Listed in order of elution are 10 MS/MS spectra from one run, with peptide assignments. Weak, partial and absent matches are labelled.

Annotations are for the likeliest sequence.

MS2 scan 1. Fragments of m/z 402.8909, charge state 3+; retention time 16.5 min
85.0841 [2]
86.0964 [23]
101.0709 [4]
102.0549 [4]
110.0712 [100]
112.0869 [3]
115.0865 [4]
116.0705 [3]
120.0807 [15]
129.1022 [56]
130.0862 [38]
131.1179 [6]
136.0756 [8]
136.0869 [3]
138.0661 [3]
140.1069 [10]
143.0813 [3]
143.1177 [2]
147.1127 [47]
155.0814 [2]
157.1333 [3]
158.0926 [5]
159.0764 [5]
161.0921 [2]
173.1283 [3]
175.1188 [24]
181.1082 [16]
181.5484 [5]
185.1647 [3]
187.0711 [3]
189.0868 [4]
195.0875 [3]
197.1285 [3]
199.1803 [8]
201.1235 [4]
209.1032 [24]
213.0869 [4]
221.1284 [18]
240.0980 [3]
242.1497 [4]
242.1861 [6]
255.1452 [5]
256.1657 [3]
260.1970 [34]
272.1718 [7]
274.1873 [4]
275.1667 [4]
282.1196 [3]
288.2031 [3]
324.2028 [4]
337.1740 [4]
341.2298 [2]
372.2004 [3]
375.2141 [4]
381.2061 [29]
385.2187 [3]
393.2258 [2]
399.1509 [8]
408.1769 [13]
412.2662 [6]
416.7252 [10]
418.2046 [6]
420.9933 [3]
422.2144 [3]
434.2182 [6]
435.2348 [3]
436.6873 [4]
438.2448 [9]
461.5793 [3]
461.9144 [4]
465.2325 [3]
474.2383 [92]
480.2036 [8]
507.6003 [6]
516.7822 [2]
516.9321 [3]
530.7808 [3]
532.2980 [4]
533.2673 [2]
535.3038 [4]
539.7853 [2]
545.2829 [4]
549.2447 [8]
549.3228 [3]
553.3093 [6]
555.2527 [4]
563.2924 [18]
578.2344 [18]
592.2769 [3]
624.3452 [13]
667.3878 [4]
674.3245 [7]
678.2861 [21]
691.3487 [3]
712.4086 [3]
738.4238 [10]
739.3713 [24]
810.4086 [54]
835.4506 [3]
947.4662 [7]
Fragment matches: 147.1127: y1, 260.1970: y2, 535.3038: y9^2, 209.1032: b2, 393.2258: b3, 549.3228: b4, 275.1667: b4^2, 381.2061: b6^2, 416.7252: b7^2, 947.4662: b8, 474.2383: b8^2, 530.7808: b9^2, 129.1022: y1-H2O, 130.0862: y1-NH3, 242.1861: y2-H2O, 375.2141: b3-H2O, 532.2980: b4-NH3, 372.2004: b6-H2O^2, 465.2325: b8-H2O^2, 181.1082: a2, 159.0764: int. DA-CO, 187.0711: int. DA, 213.0869: int. PD, 256.1657: int. AK(prop), 341.2298: int. K(prop)R, 399.1509: int. PDAD, 412.2662: int. AK(prop)R, 553.3093: int. K(prop)RPD, 86.0964: immonium L/I, 110.0712: immonium H, 112.0869: immonium R-NH3
Rank 1: HAK(prop)RPDADLK (confidence 90%)
Intensity explained: 54%
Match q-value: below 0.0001
Species: Homo sapiens

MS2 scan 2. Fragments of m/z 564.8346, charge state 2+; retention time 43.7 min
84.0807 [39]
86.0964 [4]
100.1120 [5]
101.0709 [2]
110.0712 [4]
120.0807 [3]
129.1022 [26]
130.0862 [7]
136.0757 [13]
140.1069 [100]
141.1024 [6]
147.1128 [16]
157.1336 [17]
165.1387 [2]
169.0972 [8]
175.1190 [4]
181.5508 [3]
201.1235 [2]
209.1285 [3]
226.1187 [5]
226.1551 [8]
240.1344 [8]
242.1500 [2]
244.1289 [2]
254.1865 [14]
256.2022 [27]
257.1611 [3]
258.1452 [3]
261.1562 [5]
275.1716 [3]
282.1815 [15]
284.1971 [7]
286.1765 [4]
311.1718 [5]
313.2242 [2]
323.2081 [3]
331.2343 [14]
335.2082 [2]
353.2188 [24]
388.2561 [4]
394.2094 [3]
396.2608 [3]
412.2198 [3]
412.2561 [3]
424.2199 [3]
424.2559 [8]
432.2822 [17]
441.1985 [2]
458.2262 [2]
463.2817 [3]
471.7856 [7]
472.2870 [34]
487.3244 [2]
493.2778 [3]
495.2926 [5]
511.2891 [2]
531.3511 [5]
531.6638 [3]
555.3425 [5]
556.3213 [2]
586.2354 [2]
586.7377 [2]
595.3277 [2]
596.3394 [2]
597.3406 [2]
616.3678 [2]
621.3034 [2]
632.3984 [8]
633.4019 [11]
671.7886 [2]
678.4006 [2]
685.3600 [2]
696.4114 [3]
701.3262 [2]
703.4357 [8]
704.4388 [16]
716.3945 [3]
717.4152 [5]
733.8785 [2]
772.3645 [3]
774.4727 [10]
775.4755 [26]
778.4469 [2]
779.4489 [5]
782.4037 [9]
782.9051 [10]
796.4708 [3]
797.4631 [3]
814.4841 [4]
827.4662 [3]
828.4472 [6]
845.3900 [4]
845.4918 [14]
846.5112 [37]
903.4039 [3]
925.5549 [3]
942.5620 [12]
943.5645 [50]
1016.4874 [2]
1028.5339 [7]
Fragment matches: 147.1128: y1, 275.1716: y2, 388.2561: y3, 487.3244: y4, 616.3678: y5, 717.4152: y6, 284.1971: b2, 412.2561: b3, 129.1022: y1-H2O, 130.0862: y1-NH3, 257.1611: y2-H2O, 258.1452: y2-NH3, 827.4662: y7-H2O, 828.4472: y7-NH3, 495.2926: b4-H2O, 157.1336: a1, 256.2022: a2, 556.3213: parent-NH3^2, 84.0807: immonium K-NH3, 86.0964: immonium L/I, 101.0709: immonium Q
Rank 1: K(prop)VQTEVLQK (confidence 40%); else something unlisted (confidence 60%)

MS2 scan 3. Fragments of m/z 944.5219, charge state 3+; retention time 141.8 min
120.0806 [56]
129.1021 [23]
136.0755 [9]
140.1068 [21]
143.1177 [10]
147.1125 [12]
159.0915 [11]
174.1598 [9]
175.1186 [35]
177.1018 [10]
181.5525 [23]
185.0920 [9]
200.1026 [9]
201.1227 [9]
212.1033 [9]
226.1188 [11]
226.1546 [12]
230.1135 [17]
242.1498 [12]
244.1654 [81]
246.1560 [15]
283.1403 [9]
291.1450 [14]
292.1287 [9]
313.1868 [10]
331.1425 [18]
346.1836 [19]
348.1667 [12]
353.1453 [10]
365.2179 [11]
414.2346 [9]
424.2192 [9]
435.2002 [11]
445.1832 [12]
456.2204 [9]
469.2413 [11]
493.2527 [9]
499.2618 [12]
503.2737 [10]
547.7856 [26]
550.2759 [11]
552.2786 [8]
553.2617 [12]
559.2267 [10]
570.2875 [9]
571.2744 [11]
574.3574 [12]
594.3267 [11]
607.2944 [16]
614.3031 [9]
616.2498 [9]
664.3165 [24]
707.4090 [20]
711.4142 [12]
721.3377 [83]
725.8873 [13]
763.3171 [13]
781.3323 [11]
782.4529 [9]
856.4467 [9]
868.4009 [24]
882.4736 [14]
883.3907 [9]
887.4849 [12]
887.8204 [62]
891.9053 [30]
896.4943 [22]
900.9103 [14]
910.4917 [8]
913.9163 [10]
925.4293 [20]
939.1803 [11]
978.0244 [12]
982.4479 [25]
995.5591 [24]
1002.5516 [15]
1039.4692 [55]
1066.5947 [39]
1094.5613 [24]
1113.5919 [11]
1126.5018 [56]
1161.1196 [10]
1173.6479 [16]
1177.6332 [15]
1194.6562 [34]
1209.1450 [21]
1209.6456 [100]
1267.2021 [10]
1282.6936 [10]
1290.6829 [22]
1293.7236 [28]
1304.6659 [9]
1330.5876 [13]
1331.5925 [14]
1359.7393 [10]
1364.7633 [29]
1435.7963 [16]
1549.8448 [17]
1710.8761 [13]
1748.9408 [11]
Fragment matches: 147.1125: y1, 244.1654: y2, 570.2875: y5, 978.0244: y16^2, 1282.6936: y22^2, 887.8204: y23^3, 365.2179: b4, 129.1021: y1-H2O, 226.1546: y2-H2O, 552.2786: y5-H2O, 553.2617: y5-NH3, 143.1177: a2, 120.0806: immonium F
Rank 1: VAPPGLTQIPQIQK(cam)TEISFRPNDPK (confidence 30%); else something unlisted (confidence 70%)

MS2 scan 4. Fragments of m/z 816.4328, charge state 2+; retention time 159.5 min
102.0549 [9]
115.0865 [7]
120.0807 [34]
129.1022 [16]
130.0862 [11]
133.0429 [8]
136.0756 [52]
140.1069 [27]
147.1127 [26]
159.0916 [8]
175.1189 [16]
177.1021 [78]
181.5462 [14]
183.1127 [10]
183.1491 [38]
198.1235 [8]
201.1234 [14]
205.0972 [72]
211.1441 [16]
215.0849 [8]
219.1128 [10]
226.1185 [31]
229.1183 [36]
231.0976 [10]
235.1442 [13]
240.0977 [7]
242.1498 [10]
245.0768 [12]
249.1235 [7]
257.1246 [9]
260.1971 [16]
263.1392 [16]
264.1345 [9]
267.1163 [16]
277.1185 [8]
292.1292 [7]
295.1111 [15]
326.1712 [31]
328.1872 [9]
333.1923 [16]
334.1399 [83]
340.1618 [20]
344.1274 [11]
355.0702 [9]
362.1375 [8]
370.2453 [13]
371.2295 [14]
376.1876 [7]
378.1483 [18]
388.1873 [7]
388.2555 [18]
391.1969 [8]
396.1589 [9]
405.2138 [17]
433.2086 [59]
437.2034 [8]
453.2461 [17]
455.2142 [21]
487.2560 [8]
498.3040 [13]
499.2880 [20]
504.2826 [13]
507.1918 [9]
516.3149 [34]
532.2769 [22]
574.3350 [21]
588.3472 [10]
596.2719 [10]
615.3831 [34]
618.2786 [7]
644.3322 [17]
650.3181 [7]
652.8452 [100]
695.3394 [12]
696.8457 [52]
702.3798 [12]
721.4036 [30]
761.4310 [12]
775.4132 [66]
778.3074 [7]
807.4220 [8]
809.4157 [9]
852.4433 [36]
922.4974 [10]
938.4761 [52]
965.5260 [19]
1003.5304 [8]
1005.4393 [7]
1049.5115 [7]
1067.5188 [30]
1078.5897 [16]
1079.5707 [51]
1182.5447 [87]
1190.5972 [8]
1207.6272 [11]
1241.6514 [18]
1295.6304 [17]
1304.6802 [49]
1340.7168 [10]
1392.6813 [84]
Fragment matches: 147.1127: y1, 333.1923: y2, 574.3350: y4, 721.4036: y5, 852.4433: y6, 965.5260: y7, 1079.5707: y8, 1207.6272: y9, 1304.6802: y10, 652.8452: y10^2, 702.3798: y11^2, 229.1183: b2, 328.1872: b3, 129.1022: y1-H2O, 130.0862: y1-NH3, 1190.5972: y9-NH3, 644.3322: y10-NH3^2, 650.3181: b6-NH3, 201.1234: a2, 807.4220: parent-H2O^2, 340.1618: int. PQN, 453.2461: int. PQNL, 120.0807: immonium F, 159.0916: immonium W
Rank 1: LDVPQNLMFGK(prop)WK (confidence 90%)
Intensity explained: 27%
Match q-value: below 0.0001
Species: Homo sapiens

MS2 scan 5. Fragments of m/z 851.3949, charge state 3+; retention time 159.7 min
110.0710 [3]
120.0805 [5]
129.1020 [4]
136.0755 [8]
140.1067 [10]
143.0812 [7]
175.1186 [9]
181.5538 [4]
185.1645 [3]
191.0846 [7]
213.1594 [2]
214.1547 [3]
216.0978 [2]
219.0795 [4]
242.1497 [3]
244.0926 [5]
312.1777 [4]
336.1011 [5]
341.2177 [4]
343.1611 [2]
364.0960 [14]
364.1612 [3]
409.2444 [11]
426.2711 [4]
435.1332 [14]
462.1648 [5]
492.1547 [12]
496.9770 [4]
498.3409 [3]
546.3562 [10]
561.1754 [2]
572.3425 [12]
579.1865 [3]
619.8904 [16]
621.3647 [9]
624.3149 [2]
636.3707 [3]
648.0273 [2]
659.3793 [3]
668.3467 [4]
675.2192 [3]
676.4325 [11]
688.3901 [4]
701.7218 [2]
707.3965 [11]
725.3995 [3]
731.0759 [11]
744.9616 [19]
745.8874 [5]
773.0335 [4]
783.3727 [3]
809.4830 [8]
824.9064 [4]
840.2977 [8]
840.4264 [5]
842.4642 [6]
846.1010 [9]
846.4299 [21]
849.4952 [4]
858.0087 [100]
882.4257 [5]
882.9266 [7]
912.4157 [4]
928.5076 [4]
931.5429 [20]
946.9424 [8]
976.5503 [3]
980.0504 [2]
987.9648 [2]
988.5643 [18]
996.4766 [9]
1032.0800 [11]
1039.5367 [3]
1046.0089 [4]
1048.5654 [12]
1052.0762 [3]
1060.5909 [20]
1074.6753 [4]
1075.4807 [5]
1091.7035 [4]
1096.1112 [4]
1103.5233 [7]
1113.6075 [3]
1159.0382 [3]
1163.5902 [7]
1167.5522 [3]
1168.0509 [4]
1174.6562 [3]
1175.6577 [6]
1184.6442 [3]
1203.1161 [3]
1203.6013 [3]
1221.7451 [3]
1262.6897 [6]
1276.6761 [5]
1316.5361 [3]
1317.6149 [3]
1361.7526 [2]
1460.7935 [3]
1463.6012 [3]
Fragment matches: 175.1186: y1, 312.1777: y2, 668.3467: y5, 783.3727: y6, 912.4157: y7, 1075.4807: y8, 1317.6149: y10, 824.9064: y12^2, 882.4257: y13^2, 946.9424: y14^2, 996.4766: y15^2, 1046.0089: y16^2, 1103.5233: y17^2, 1167.5522: y18^2, 219.0795: b2, 462.1648: b4, 987.9648: y15-NH3^2, 1159.0382: y18-NH3^2, 191.0846: a2, 110.0710: immonium H, 120.0805: immonium F, 136.0755: immonium Y, 882.9266: y13^2 isotope, 1168.0509: y18^2 isotope
Rank 1: SMQDVVEDFK(prop)NKYEDEINHR (confidence 80%); else SMQDVVEDFKNK(prop)YEDEINHR (confidence 5%); else something unlisted (confidence 15%)
The fragments leave the site open.
Species: Homo sapiens

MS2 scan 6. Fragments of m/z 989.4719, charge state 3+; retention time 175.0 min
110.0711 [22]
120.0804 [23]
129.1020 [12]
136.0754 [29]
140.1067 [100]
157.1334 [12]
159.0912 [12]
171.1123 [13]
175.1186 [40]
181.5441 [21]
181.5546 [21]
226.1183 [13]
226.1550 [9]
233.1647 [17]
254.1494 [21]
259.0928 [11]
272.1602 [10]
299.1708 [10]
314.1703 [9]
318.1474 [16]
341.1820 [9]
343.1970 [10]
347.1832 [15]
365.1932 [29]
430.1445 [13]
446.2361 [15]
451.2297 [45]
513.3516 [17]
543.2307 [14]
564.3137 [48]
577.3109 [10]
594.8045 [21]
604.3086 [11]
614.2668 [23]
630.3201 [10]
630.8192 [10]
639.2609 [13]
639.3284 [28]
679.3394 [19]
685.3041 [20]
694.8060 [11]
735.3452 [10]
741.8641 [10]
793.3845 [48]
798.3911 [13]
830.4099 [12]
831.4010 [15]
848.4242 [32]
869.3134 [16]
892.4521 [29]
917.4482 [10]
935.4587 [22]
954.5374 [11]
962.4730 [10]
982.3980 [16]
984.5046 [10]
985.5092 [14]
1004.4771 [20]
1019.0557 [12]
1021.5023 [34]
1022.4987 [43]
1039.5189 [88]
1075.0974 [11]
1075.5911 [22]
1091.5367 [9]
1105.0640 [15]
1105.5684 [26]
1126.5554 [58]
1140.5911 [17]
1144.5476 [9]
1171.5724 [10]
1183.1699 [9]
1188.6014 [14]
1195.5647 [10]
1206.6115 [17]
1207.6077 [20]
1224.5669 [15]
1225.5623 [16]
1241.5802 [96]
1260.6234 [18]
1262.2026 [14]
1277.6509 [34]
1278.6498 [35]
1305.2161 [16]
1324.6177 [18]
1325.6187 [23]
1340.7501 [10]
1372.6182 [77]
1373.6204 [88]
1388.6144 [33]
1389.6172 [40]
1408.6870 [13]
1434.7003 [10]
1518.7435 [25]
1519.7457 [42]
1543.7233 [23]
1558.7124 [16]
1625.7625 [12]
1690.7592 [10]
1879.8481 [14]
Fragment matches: 175.1186: y1, 451.2297: y3, 226.1183: y3^2, 564.3137: y4, 679.3394: y5, 793.3845: y6, 892.4521: y7, 1039.5189: y8, 1126.5554: y9, 1195.5647: y21^2, 365.1932: b3, 735.3452: b7, 848.4242: b8, 935.4587: b9, 1022.4987: b10, 1207.6077: b11, 604.3086: b11^2, 1278.6498: b12, 741.8641: b14^2, 798.3911: b15^2, 1144.5476: b21^2, 1021.5023: y8-H2O, 347.1832: b3-H2O, 830.4099: b8-H2O, 831.4010: b8-NH3, 917.4482: b9-H2O, 1004.4771: b10-H2O, 1260.6234: b12-H2O, 630.8192: b12-H2O^2, 254.1494: int. TGI-H2O, 272.1602: int. TGI, 318.1474: int. M(ox)GI, 110.0711: immonium H, 120.0804: immonium F
Rank 1: QVHPDTGISSK(cam)AM(ox)GIMNSFVNDIFER (confidence 65%); else QVHPDTGISSK(cam)AMGIM(ox)NSFVNDIFER (confidence 5%); else something unlisted (confidence 30%)
The fragments leave the site open.

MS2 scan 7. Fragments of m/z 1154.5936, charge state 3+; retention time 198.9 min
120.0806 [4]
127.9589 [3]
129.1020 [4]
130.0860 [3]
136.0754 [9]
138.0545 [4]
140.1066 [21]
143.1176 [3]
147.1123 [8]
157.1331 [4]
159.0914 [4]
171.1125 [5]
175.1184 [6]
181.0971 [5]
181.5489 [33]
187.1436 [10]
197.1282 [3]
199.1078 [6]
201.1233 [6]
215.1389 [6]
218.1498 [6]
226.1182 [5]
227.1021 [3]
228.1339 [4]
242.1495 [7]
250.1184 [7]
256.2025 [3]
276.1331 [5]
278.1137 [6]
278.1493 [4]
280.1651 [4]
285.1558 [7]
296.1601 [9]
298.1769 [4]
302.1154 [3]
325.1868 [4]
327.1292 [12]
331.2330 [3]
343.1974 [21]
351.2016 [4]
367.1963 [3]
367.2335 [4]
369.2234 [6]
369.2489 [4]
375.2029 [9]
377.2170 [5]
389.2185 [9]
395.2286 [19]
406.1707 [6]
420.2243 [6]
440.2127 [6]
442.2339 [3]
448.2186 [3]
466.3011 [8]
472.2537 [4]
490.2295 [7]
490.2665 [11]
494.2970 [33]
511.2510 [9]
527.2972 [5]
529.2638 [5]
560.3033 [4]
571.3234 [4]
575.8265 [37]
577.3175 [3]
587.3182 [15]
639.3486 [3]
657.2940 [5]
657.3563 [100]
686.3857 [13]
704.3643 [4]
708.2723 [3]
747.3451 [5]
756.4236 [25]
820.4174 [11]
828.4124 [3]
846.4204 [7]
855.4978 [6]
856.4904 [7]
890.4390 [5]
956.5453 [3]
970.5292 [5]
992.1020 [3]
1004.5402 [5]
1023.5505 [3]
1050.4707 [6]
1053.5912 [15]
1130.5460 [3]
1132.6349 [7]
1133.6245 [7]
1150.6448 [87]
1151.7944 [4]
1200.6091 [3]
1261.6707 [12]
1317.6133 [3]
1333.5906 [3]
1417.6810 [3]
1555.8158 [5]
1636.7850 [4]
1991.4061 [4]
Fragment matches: 147.1123: y1, 218.1498: y2, 331.2330: y3, 560.3033: y6, 657.3563: y7, 756.4236: y8, 855.4978: y9, 956.5453: y10, 1053.5912: y11, 527.2972: y11^2, 1150.6448: y12, 575.8265: y12^2, 1555.8158: y15, 215.1389: b2, 343.1974: b3, 490.2665: b4, 704.3643: b6, 890.4390: b7, 1050.4707: b8, 1636.7850: b13, 129.1020: y1-H2O, 130.0860: y1-NH3, 201.1233: y2-NH3, 639.3486: y7-H2O, 1132.6349: y12-H2O, 1133.6245: y12-NH3, 1261.6707: y13-NH3, 197.1282: b2-H2O, 325.1868: b3-H2O, 472.2537: b4-H2O, 571.3234: b5-H2O, 187.1436: a2, 143.1176: int. GI-CO, 171.1125: int. GI, 181.0971: int. PT-H2O, 199.1078: int. PT, 226.1182: int. QP, 228.1339: int. IN, 242.1495: int. IQ, 250.1184: int. NY-CO, 276.1331: int. QF, 278.1137: int. NY, 278.1493: int. PPT-H2O, 280.1651: int. PTV-H2O, 285.1558: int. GIN, 296.1601: int. PPT, 298.1769: int. PTV, 302.1154: int. DW, 327.1292: int. PGGD, 375.2029: int. QFV, 389.2185: int. IQF, 395.2286: int. PPTV, 406.1707: int. NYQ, 440.2127: int. PGGDL, 448.2186: int. GINY, 490.2295: int. QFVD, 494.2970: int. PPTVV, 511.2510: int. PGGDLA, 587.3182: int. PTGFK(prop), 686.3857: int. PTGFK(prop)V, 120.0806: immonium F, 136.0754: immonium Y, 159.0914: immonium W
Rank 1: TIQFVDWC(cam)PTGFK(prop)VGINYQPPTVVPGGDLAK with an M+1 precursor (confidence 90%)
Intensity explained: 76%
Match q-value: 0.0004

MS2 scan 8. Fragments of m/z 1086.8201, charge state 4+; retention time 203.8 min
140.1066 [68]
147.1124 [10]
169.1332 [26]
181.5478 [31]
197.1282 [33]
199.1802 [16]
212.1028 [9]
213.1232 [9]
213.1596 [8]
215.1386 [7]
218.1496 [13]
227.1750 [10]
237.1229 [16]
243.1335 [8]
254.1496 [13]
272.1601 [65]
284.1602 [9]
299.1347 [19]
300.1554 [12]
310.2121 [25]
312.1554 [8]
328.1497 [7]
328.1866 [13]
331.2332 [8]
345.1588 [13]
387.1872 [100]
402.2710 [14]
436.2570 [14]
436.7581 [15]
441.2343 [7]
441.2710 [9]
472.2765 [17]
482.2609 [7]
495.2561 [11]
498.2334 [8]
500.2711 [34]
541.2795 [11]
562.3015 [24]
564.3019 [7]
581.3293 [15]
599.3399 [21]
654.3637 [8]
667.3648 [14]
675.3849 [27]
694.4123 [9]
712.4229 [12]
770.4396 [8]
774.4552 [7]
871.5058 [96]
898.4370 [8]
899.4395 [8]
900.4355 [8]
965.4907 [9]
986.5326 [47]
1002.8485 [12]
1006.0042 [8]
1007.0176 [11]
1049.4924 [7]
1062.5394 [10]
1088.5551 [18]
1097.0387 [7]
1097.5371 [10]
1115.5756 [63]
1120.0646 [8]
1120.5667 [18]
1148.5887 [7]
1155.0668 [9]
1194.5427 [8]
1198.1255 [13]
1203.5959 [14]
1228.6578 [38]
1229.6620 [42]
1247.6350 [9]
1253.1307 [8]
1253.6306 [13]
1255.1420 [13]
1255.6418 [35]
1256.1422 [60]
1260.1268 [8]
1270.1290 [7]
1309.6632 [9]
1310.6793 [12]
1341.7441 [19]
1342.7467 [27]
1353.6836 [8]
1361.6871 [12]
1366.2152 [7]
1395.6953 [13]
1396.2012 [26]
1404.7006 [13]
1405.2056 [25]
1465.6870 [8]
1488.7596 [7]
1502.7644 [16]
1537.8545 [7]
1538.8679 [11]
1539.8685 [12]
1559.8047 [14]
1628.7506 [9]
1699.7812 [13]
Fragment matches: 147.1124: y1, 218.1496: y2, 331.2332: y3, 402.2710: y4, 562.3015: y5, 675.3849: y6, 774.4552: y7, 871.5058: y8, 436.2570: y8^2, 986.5326: y9, 1115.5756: y10, 1228.6578: y11, 1341.7441: y12, 1537.8545: y14, 272.1601: b2, 387.1872: b3, 500.2711: b4, 599.3399: b5, 712.4229: b6, 1255.1420: b22^2, 254.1496: b2-H2O, 482.2609: b4-H2O, 581.3293: b5-H2O, 694.4123: b6-H2O, 1395.6953: b25-NH3^2, 472.2765: a4, 284.1602: int. SPV, 299.1347: int. PNS, 310.2121: int. PVL, 312.1554: int. VDP, 328.1866: int. DIV, 345.1588: int. LC(cam)A, 441.2710: int. DIVL, 495.2561: int. PNSPV, 498.2334: int. PWVD, 541.2795: int. PVLC(cam)A, 654.3637: int. PVLC(cam)AL, 667.3648: int. PVLLED, 436.7581: y8^2 isotope, 1229.6620: y11 isotope, 1255.6418: b22^2 isotope, 1256.1422: b22^2 2nd isotope, 1342.7467: y12 isotope, 1396.2012: b25-NH3^2 isotope, 1538.8679: y14 isotope, 1539.8685: y14 2nd isotope
Rank 1: SK(prop)DIVLVAYSALGSHREEPWVDPNSPVLLEDPVLC(cam)ALAK (confidence 90%)
Intensity explained: 62%
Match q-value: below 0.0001

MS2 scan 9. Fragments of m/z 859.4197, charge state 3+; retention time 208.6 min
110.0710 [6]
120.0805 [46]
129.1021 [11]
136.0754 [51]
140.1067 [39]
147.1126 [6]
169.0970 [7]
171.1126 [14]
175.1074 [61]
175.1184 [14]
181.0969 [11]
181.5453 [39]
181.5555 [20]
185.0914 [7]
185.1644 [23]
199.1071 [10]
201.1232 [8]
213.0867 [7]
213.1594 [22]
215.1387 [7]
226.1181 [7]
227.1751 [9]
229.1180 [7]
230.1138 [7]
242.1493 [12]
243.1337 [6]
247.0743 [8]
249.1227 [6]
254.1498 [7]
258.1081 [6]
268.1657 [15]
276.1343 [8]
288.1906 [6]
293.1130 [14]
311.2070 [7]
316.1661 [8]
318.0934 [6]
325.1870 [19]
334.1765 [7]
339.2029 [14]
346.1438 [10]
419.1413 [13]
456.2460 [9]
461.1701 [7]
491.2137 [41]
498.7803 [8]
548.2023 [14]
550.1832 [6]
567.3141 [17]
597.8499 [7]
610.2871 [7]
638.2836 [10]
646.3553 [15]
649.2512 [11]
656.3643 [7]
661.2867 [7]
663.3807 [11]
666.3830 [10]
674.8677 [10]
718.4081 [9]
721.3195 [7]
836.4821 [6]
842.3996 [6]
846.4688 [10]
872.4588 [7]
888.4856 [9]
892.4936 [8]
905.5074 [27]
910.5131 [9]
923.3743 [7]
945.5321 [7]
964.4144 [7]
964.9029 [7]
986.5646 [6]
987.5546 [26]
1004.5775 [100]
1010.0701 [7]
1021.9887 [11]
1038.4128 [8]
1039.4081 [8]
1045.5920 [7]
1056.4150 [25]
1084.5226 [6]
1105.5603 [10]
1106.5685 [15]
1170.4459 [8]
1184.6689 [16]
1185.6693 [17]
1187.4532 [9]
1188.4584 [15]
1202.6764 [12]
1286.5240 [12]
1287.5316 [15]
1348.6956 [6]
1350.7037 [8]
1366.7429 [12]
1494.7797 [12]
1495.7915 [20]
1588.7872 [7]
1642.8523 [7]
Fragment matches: no assignments
Rank 1: none found

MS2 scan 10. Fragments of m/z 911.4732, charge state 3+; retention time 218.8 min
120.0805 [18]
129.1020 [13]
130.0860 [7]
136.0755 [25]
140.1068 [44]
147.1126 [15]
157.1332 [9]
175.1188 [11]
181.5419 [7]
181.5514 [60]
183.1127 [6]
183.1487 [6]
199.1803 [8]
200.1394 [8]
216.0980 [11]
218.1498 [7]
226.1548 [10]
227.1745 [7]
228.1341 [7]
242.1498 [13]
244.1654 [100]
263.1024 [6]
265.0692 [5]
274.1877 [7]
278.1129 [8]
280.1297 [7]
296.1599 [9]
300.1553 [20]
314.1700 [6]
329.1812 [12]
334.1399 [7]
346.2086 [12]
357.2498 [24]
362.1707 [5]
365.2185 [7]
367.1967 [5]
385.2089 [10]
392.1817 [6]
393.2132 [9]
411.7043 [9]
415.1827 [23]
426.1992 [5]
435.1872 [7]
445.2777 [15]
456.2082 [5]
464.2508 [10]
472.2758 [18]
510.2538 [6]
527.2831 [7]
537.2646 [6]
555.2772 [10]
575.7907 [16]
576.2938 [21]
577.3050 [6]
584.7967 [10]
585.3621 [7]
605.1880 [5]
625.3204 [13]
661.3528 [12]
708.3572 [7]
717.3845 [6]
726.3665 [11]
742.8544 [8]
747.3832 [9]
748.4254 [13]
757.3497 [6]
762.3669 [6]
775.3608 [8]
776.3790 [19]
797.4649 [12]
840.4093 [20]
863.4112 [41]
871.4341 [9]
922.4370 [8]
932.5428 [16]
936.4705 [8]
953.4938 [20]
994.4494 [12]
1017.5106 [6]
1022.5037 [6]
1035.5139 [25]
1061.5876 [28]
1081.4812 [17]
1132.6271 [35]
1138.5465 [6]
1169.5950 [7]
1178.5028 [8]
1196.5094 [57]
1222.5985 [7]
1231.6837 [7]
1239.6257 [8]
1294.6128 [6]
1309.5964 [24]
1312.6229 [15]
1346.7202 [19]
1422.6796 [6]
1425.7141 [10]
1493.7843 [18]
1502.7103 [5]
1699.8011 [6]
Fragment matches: 147.1126: y1, 244.1654: y2, 357.2498: y3, 472.2758: y4, 585.3621: y5, 748.4254: y6, 932.5428: y7, 1061.5876: y8, 1132.6271: y9, 1231.6837: y10, 1346.7202: y11, 1493.7843: y12, 300.1553: b2, 415.1827: b3, 625.3204: b5, 726.3665: b6, 840.4093: b7, 953.4938: b8, 584.7967: b10^2, 1239.6257: b11, 129.1020: y1-H2O, 130.0860: y1-NH3, 226.1548: y2-H2O, 708.3572: b6-H2O, 411.7043: b7-H2O^2, 936.4705: b8-NH3, 575.7907: b10-H2O^2, 1222.5985: b11-NH3, 742.8544: b13-NH3^2, 157.1332: a1, 200.1394: int. NL-CO, 216.0980: int. TN, 228.1341: int. NL, 263.1024: int. FD, 296.1599: int. EK(prop)-H2O, 314.1700: int. EK(prop), 329.1812: int. LTN, 334.1399: int. AFD, 362.1707: int. FDV, 367.1967: int. AEK(prop)-H2O, 385.2089: int. AEK(prop), 392.1817: int. YLD, 435.1872: int. TAFD, 120.0805: immonium F, 136.0755: immonium Y, 576.2938: b10-H2O^2 isotope
Rank 1: K(prop)DDPLTNLNTAFDVAEK(prop)YLDIPK (confidence 85%); else something unlisted (confidence 15%)
Intensity explained: 51%
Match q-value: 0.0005
Species: Homo sapiens

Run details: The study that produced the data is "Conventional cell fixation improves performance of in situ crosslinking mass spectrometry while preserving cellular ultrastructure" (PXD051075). Species in the dataset: Escherichia coli and Homo sapiens. The study tests whether pre-fixing cells with 4% formaldehyde, optionally followed by Triton X-100 permeabilization, preserves cell structure and improves in situ protein labeling and crosslinking for crosslinking mass spectrometry. These runs are monovalent NHS-ester labeling experiments in A549 lung carcinoma cells, comparing live cells with formaldehyde-fixed and fixed plus permeabilized cells, to measure the percent of the proteome labeled. Experimental condition: strain: A549; material: cells; treatment: 4% formaldehyde fixation; dose: 1 mM labeling reagent; time: 30 min labeling; medium: Ham's F-12K with 10% FBS. Digest: trypsin. MS/MS on Orbitrap Eclipse, fragmentation by HCD.